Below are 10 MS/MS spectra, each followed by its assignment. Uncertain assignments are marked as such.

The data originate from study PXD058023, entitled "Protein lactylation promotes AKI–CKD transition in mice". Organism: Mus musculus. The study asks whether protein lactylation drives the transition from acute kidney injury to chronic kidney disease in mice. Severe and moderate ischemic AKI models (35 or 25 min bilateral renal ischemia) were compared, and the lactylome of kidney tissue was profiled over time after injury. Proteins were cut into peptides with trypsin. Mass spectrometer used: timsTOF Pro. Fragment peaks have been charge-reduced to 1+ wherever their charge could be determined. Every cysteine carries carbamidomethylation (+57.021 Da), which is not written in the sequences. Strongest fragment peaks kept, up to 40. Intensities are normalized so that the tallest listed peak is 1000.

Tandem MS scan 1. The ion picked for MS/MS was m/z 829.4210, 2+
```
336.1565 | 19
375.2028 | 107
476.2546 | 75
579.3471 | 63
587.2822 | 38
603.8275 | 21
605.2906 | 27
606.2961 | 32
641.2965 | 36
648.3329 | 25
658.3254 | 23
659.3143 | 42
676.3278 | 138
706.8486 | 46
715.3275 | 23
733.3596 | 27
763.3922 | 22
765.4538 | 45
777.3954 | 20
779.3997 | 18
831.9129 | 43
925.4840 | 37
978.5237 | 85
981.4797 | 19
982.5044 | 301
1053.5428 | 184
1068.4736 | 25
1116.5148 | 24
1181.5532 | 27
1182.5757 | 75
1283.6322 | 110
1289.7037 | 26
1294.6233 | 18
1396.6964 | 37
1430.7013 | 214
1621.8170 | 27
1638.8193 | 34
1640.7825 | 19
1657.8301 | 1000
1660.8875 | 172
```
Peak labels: 375.2028 (b3+), 476.2546 (b4+), 579.3471 (y4+), 587.2822 (b5-H2O+), 605.2906 (b5+), 648.3329 (a6+), 658.3254 (b6-H2O+), 659.3143 (b6-NH3+), 676.3278 (b6+), 706.8486 (y12-H2O++), 733.3596 (b7+), 763.3922 (y13-H2O++), 765.4538 (y6+), 925.4840 (y7+), 982.5044 (y8+), 1053.5428 (y9+), 1182.5757 (y10+), 1283.6322 (y11+), 1430.7013 (y12+), 1657.8301 (prec+)
Likeliest peptide: NLFTEAGCSVK(hib)AFK (90%)
PTMs: hydroxyisobutyrylation on K11
Backbone bonds with an ion: 8 of 13
Taxon: Mus musculus

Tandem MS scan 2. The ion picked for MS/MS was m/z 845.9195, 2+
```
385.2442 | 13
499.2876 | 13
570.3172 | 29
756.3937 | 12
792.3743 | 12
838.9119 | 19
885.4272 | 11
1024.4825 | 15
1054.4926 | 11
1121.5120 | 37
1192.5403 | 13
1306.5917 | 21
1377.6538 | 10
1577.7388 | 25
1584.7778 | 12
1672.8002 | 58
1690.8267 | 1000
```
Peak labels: 385.2442 (b3+), 499.2876 (b4+), 570.3172 (b5+), 756.3937 (b7+), 885.4272 (b8+), 1054.4926 (b10-NH3+), 1121.5120 (y10+), 1192.5403 (y11+), 1306.5917 (y12+), 1377.6538 (y13+), 1577.7388 (y14+), 1690.8267 (prec+)
Likeliest peptide: IK(lac)ANAGEESVMNLDK (40%)

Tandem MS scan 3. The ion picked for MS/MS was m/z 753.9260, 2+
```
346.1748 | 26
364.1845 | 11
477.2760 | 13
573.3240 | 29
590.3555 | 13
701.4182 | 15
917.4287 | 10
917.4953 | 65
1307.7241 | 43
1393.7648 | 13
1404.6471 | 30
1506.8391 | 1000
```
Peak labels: 346.1748 (b3-H2O+), 364.1845 (b3+), 477.2760 (b4+), 573.3240 (y4+), 590.3555 (b5+), 701.4182 (y5+), 917.4953 (y7+), 1393.7648 (y11+), 1506.8391 (prec+)
Likeliest peptide: LSYLLSEKPK(lac)EK (35%)

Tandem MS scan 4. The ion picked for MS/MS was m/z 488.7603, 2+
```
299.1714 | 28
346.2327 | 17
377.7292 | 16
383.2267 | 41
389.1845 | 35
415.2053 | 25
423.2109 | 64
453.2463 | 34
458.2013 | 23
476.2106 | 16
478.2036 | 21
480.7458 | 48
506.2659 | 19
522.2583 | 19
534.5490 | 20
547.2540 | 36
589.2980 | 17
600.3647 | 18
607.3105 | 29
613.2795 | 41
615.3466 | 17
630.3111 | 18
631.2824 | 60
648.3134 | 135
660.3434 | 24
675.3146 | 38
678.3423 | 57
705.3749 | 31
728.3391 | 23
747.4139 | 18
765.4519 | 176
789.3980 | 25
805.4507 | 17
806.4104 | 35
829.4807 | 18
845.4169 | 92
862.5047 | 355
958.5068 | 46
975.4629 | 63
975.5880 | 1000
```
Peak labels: 299.1714 (b3+), 346.2327 (y2+), 423.2109 (b7++), 453.2463 (b5-H2O+), 506.2659 (y3+), 589.2980 (y4-H2O+), 607.3105 (y4+), 613.2795 (b6-H2O+), 631.2824 (b6+), 660.3434 (y5-H2O+), 678.3423 (y5+), 806.4104 (y6+), 845.4169 (b7+)
Likeliest peptide: VAQATCK(hib)L (90%)
PTMs: hydroxyisobutyrylation on K7
Backbone bonds with an ion: 6 of 7
Taxon: Mus musculus

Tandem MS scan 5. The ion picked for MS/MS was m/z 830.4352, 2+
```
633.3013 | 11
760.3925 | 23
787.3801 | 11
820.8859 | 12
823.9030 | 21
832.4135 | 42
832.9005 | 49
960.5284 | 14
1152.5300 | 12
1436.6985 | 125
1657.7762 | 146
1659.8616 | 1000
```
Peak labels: 760.3925 (y5+), 787.3801 (b7+), 960.5284 (y7+), 1659.8616 (prec+)
Likeliest peptide: VKDDIESLHDK(hib)FK (30%); or VKDDIESLHDKFK(hib) (10%)

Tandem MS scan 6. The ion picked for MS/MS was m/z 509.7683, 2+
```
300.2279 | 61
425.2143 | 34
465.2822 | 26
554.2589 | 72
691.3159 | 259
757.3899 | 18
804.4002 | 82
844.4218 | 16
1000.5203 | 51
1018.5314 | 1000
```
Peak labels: 300.2279 (a2+), 425.2143 (y3+), 465.2822 (b3+), 554.2589 (y4+), 691.3159 (y5+), 757.3899 (b5+), 804.4002 (y6+), 844.4218 (b6+), 1018.5314 (prec+)
Likeliest peptide: K(hib)LHEYSR (90%)
PTMs: hydroxyisobutyrylation on K1
Backbone bonds with an ion: 6 of 6
Taxon: Mus musculus

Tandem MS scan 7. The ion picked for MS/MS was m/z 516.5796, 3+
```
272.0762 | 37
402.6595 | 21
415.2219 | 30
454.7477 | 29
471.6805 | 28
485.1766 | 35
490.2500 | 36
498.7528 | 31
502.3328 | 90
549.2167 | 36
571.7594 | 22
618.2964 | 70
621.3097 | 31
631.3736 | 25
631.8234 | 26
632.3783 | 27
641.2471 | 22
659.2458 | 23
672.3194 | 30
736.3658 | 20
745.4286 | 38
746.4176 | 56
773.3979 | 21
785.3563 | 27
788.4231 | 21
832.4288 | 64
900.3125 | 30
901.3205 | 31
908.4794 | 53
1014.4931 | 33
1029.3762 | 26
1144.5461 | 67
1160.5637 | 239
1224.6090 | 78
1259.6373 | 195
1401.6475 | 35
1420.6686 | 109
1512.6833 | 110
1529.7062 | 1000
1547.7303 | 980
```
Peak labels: 454.7477 (y6++), 485.1766 (b4-H2O+), 502.3328 (y3+), 621.3097 (y9-H2O++), 631.3736 (y4+), 908.4794 (y6+), 1029.3762 (b8-NH3+), 1160.5637 (y8+), 1259.6373 (y9+), 1401.6475 (y10-H2O+), 1547.7303 (prec+)
Likeliest peptide: QCVDHYNEIK(hib)R (80%)

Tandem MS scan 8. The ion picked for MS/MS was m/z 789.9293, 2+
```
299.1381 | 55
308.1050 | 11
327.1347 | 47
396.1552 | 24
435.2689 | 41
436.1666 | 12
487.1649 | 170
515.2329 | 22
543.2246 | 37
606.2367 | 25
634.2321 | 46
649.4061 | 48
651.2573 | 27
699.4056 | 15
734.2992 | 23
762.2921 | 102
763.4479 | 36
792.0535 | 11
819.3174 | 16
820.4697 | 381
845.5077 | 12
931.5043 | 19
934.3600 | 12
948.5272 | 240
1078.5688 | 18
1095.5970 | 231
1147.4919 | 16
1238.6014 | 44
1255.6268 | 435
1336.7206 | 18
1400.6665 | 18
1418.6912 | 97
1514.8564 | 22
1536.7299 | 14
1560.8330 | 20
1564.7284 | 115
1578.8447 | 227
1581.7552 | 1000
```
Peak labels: 1578.8447 (prec+)
Likeliest peptide: YLEM(ox)LKDPNIIK(hib) (35%); or YLEM(ox)LK(hib)DPNIIK (5%)

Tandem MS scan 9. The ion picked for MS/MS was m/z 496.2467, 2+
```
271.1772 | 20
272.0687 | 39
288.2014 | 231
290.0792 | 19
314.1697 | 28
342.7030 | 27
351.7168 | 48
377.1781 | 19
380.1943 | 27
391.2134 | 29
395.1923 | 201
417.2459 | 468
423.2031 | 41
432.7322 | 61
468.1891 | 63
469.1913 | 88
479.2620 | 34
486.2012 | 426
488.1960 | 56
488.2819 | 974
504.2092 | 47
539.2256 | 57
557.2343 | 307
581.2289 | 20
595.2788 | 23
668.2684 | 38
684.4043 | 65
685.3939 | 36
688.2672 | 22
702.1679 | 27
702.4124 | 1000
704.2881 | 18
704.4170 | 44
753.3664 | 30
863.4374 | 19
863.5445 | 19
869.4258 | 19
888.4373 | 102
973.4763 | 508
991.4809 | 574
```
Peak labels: 271.1772 (y2-NH3+), 272.0687 (b2-H2O+), 288.2014 (y2+), 290.0792 (b2+), 314.1697 (internal AEL), 342.7030 (y5-H2O++), 417.2459 (y3+), 486.2012 (b3-H2O+), 488.2819 (y4+), 504.2092 (b3+), 557.2343 (b4-H2O+), 684.4043 (y5-H2O+), 685.3939 (y5-NH3+), 702.4124 (y5+), 704.2881 (b5+), 991.4809 (prec+)
Likeliest peptide: ECK(hib)AELR (90%)
PTMs: hydroxyisobutyrylation on K3
Backbone bonds with an ion: 4 of 6
Taxon: Mus musculus

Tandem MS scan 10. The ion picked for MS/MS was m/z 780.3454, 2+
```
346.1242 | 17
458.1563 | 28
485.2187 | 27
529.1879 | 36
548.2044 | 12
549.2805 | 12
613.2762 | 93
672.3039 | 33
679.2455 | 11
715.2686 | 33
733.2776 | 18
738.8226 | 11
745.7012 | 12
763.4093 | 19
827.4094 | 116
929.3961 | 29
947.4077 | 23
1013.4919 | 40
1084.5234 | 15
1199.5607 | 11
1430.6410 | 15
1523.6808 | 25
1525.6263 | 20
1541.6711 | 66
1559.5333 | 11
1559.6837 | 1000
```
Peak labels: 458.1563 (b5-H2O+), 485.2187 (y3+), 529.1879 (b6-H2O+), 549.2805 (y4-CH4SO+), 613.2762 (y4+), 672.3039 (y10++), 715.2686 (b7-H2O+), 733.2776 (b7+), 763.4093 (y5-CH4SO+), 827.4094 (y5+), 929.3961 (b8-H2O+), 947.4077 (b8+), 1013.4919 (y6+), 1084.5234 (y7+), 1199.5607 (y8+), 1430.6410 (y11+), 1559.6837 (prec+)
Likeliest peptide: ESGSDAWK(hib)QYM(ox)R (90%)
PTMs: hydroxyisobutyrylation on K8 and oxidation on M11
Backbone bonds with an ion: 8 of 11
Taxon: Mus musculus